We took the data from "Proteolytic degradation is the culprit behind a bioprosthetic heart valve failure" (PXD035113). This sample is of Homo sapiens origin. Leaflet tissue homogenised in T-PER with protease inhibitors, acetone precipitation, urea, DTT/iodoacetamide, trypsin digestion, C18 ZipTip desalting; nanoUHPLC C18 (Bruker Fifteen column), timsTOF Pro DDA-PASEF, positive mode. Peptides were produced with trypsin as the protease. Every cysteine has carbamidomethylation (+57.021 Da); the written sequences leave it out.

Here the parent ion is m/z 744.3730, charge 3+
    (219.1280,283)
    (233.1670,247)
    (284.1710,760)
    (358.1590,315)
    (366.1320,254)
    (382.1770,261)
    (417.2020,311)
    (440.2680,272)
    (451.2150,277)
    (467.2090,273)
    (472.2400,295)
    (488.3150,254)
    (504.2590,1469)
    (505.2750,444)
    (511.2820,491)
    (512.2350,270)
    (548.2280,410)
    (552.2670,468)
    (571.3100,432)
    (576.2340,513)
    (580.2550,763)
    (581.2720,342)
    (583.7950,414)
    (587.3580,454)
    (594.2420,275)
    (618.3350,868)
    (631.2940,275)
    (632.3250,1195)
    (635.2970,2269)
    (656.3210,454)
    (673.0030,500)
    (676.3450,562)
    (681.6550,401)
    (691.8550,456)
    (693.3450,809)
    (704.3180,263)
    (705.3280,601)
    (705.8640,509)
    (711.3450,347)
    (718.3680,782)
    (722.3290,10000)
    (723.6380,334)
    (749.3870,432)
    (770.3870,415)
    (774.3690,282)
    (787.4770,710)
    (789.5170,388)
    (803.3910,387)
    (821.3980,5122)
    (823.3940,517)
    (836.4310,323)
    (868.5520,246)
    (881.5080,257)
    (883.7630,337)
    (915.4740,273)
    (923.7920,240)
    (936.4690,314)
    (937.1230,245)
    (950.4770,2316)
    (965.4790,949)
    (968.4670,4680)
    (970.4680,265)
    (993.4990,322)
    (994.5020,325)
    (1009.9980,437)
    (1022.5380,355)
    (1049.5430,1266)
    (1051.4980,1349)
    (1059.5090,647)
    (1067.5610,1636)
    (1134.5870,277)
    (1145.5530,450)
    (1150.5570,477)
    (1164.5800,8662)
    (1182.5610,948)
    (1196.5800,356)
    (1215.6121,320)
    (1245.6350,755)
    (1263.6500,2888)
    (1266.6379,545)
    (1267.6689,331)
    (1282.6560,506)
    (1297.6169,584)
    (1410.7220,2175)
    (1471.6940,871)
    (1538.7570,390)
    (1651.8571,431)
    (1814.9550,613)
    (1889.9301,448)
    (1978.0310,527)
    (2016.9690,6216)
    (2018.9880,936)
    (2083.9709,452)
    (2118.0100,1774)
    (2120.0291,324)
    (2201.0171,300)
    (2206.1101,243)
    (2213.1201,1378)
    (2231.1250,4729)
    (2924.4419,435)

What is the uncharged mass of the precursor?
Multiplying (m/z − 1.00728) by 3 gives a neutral mass of 2230.097 Da.

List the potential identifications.
LTSDYLKEVDVFVSMGYHK - near certain

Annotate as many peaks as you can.
722.3290 [y6]; 1164.5800 [b10]; 2016.9690 [y17]; 821.3980 [y7]; 968.4670 [y8]; 1263.6500 [b11]; 950.4770 [b8]; 635.2970 [y5]; 1410.7220 [b12]; 2118.0100 [y18]; 504.2590 [y4]; 1049.5430 [b9]; 632.3250 [b11^2]; 965.4790 [y16^2]; 1182.5610 [y10]; 693.3450 [b6]; 580.2550 [b5]; 284.1710 [y2]; 1245.6350 [b11-18]; 1059.5090 [y18^2]; 705.8640 [b12^2]; 552.2670 [a5]; 1651.8571 [y14]; 1538.7570 [y13]; 803.3910 [y7-18]; 417.2020 [b4]; 472.2400 [internal KEVD]; 704.3180 [y6-18]; 366.1320 [internal SDY]

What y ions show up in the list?
y2, y4, y5, y6, y7, y8, y10, y13, y14, y16, y17 and y18.

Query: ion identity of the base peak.
The peak at m/z 722.3290 is y6: the last 6 residues (SMGYHK), charge 1+.

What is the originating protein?
Hyaluronan and proteoglycan link protein 1 (HAPLN1, P10915), residues 84 to 102.